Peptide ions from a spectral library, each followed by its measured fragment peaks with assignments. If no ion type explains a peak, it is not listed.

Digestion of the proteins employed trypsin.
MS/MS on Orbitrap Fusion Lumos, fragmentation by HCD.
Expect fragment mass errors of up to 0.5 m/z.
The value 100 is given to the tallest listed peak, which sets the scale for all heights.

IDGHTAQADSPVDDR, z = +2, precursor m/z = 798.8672
175.05(29) [y(1)] / 290.20(63) [y(2)] / 395.20(37) [a(4)] / 405.17(12) [y(3)] / 423.28(28) [b(4)] /
424.17(10) [b(4)+i] / 496.26(11) [a(5)] / 506.29(12) [b(5)-H2O] / 524.29(31) [b(5)] / 525.42(9) [b(5)+i] /
577.30(15) [b(6)-H2O] / 595.25(25) [b(6)] / 601.30(24) [y(5)] / 656.59(26) [y(12)²⁺] / 685.27(30) [y(13)²⁺] /
688.34(94) [y(6)] / 689.17(26) [y(6)+i] / 705.41(9) [b(7)-H2O] / 723.42(23) [b(7)] / 742.54(37) [y(14)²⁺] /
789.84(71) [p-H2O²⁺] / 803.39(28) [y(7)] / 804.40(9) [y(7)+i] / 874.45(56) [y(8)] / 875.47(19) [y(8)+i] /
909.47(10) [b(9)] / 985.50(15) [y(9)-NH3] / 1002.58(49) [y(9)] / 1003.52(15) [y(9)+i] / 1073.53(93) [y(10)] /
1074.51(48) [y(10)+i] / 1156.55(11) [y(11)-H2O] / 1174.58(100) [y(11)] / 1175.57(56) [y(11)+i] / 1307.64(9) [b(13)]
Confidence: 99%

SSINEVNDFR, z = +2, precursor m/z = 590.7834
175.09(12) [b(2) or y(1)] / 270.16(13) [b(3)-H2O] / 288.11(4) [b(3)] / 322.26(37) [y(2)] / 402.22(5) [b(4)] /
437.26(6) [y(3)] / 513.27(3) [b(5)-H2O] / 514.35(4) [b(5)-NH3] / 531.26(5) [b(5)] / 533.32(4) [y(4)-H2O] /
551.31(31) [y(4)] / 552.31(7) [y(4)+i] / 650.42(36) [y(5)] / 651.34(14) [y(5)+i] / 762.34(4) [y(6)-NH3] /
779.43(32) [y(6)] / 780.44(12) [y(6)+i] / 876.46(12) [y(7)-NH3] / 877.44(7) [y(7)-NH3+i] / 893.44(100) [y(7)] /
894.48(43) [y(7)+i] / 1006.51(11) [y(8) or b(9)]
Confidence: 99%

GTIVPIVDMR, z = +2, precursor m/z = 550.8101
159.08(3) [b(2)] / 175.11(3) [y(1)] / 244.20(3) [a(3)] / 254.20(33) [b(3)-H2O] / 272.14(14) [b(3)] /
288.21(8) [y(2)-H2O] / 306.17(16) [y(2)] / 343.25(5) [a(4)] / 365.79(16) [y(6)²⁺] / 371.24(4) [b(4)] /
403.28(4) [y(3)-H2O] / 421.20(4) [y(3)] / 520.28(6) [y(4)] / 633.36(4) [y(5)] / 713.40(3) [y(6)-NH3] /
730.42(100) [y(6)] / 731.40(33) [y(6)+i] / 829.54(10) [y(7)] / 830.51(3) [y(7)+i] / 942.51(2) [y(8)]
Confidence: 99%